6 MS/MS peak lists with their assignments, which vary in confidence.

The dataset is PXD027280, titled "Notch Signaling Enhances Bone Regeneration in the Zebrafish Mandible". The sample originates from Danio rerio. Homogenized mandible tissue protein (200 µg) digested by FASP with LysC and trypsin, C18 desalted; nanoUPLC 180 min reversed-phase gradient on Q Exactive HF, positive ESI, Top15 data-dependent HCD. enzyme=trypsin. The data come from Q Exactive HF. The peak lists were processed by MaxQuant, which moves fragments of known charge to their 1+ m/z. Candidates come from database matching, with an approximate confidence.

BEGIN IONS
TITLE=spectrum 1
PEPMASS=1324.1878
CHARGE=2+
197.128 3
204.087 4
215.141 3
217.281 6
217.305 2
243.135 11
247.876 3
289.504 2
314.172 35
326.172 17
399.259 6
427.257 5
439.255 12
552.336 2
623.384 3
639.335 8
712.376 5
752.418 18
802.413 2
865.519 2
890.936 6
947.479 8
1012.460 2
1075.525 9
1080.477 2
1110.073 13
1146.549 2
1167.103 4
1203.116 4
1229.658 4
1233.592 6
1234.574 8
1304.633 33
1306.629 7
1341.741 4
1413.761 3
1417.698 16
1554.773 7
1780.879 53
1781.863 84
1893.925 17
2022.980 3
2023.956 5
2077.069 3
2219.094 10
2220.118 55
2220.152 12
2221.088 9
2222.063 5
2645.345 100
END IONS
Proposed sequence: IEALPVELPEHIASASFETFAFAR at M+2
Confidence: 0.99
Fragment assignments:
- 197.13: int(PV)
- 215.14: a2+
- 243.14: b2+
- 314.17: b3+
- 326.17: int(PVE)
- 399.26: a4+
- 427.26: b4+
- 439.26: int(LPVE)
- 623.38: b6+
- 712.38: y6+
- 752.42: b7+
- 865.52: b8+
- 890.94: y16++
- 947.48: y17++
- 1075.53: y9+
- 1110.07: y20++
- 1146.55: y10+
- 1233.59: y11+
- 1304.63: y12+
- 1341.74: b12+
- 1417.70: y13+
- 1554.77: y14+
- 1780.88: y16+
- 1893.93: y17+
- 2022.98: y18+
- 2219.09: y20+

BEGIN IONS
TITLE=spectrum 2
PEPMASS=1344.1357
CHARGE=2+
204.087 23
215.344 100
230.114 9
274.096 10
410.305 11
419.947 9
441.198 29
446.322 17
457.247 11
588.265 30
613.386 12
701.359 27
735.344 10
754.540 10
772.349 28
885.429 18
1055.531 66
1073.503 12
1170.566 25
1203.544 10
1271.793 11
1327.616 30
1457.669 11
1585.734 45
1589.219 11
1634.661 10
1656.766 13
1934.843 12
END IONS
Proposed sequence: QTLDFFYNAGASEAN(deam)GIIADEYFK at M+2
Confidence: 0.90
Fragment assignments:
- 230.11: b2+
- 441.20: b4-NH3+
- 457.25: y3+
- 588.27: b5-NH3+
- 735.34: b6-NH3+
- 772.35: y6+
- 885.43: y7+
- 1055.53: y9+
- 1170.57: y10+
- 1457.67: y13+
- 1585.73: y15+
- 1656.77: y16+

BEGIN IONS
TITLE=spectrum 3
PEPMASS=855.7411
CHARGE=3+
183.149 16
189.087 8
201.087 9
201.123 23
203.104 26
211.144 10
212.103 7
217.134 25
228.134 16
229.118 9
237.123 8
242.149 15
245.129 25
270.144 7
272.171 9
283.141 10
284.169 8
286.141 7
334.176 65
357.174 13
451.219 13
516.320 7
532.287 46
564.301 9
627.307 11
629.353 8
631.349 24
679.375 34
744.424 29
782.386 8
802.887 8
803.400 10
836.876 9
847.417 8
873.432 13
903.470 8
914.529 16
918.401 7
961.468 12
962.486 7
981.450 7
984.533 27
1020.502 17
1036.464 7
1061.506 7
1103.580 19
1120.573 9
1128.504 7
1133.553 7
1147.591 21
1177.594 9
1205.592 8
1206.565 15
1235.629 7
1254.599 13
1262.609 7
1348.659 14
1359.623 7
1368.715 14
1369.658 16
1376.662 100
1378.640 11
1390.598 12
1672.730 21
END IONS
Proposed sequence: TSVSIGIAYPNAFDFSFAYNDHK at M+1
Confidence: 0.90
Fragment assignments:
- 189.09: b2+
- 270.14: b3-H2O+
- 284.17: y2+
- 357.17: b4-H2O+
- 836.88: y14++
- 918.40: y15++
- 981.45: y8+
- 1103.58: b11+
- 1128.50: y9+
- 1390.60: y11+
- 1672.73: y14+

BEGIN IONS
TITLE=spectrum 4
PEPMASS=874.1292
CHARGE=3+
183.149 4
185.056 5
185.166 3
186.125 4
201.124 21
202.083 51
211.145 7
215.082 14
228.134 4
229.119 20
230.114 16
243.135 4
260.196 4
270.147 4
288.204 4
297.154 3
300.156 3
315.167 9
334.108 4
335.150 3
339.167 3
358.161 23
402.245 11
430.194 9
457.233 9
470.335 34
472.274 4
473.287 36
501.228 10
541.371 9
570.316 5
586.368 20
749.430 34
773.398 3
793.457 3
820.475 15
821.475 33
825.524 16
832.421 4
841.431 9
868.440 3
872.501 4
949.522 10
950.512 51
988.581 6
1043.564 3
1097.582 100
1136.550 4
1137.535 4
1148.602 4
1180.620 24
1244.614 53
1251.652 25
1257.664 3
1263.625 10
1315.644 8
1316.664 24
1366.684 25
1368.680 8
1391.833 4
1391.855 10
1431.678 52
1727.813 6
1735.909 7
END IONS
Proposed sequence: DIEVLEGKPIYVDC(cam)YGNLAPLIK at M+1
Confidence: 0.99
Fragment assignments:
- 201.12: a2+
- 229.12: b2+
- 260.20: y2+
- 358.16: b3+
- 457.23: b4+
- 470.34: y4+
- 541.37: y5+
- 570.32: b5+
- 825.52: y8+
- 988.58: y9+
- 1148.60: y10+
- 1257.66: b11+
- 1263.63: y11+
- 1735.91: y15+

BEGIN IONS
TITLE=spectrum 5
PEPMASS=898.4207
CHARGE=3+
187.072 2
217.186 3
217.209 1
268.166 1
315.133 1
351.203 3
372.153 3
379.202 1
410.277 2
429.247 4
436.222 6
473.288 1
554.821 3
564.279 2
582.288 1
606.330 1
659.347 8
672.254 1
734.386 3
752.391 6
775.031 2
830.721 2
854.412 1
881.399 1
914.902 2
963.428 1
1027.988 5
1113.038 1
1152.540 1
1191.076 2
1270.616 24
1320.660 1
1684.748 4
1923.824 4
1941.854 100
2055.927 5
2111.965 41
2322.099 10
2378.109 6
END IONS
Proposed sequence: GEQGPIGLP(ox)GSP(ox)GEDGPRGEDGEIGQR
Confidence: 0.40
Fragment assignments:
- 187.07: b2+
- 268.17: int(GPI)
- 315.13: b3+
- 372.15: b4+
- 473.29: y4+
- 564.28: b6-H2O+
- 582.29: b6+
- 659.35: y6+
- 734.39: b8-H2O+
- 752.39: b8+
- 914.90: y18++
- 1027.99: y20++
- 1113.04: y22++
- 1152.54: y23-H2O++
- 1270.62: y12+
- 1684.75: y16+
- 1923.82: y19-H2O+
- 1941.85: y19+
- 2111.97: y21+
- 2322.10: y23+

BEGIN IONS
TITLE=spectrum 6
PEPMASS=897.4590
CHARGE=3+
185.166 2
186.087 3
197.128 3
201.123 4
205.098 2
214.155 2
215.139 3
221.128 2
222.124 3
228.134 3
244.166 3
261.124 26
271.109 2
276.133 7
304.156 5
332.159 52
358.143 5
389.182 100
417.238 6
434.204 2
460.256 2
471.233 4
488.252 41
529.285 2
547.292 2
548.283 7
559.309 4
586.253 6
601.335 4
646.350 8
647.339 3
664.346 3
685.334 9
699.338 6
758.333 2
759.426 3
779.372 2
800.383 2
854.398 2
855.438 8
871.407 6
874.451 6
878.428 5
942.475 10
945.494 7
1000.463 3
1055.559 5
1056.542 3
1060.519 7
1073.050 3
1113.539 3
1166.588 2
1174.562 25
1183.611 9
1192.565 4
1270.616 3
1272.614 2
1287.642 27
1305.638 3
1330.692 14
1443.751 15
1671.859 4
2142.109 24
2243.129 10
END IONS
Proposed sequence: FGQITPMEIDILFQLSGLHSQTGR at M+2
Confidence: 0.75
Other contenders: FGQ(deam)ITPMEIDILFQLSGLHSQTGR at M+1 (confidence 0.15)
Fragment assignments, taking the likeliest candidate:
- 205.10: b2+
- 222.12: y4-H2O++
- 358.14: int(PME)
- 529.29: b5-H2O+
- 547.29: b5+
- 548.28: y5+
- 586.25: int(PMEID)
- 685.33: y6+
- 699.34: int(PMEIDI)
- 855.44: y8+
- 942.48: y9+
- 1000.46: b9-NH3+
- 1055.56: y10+
- 1166.59: y11-NH3+
- 1183.61: y11+
- 1330.69: y12+
- 1443.75: y13+
- 1671.86: y15+
- 2142.11: y19+
- 2243.13: y20+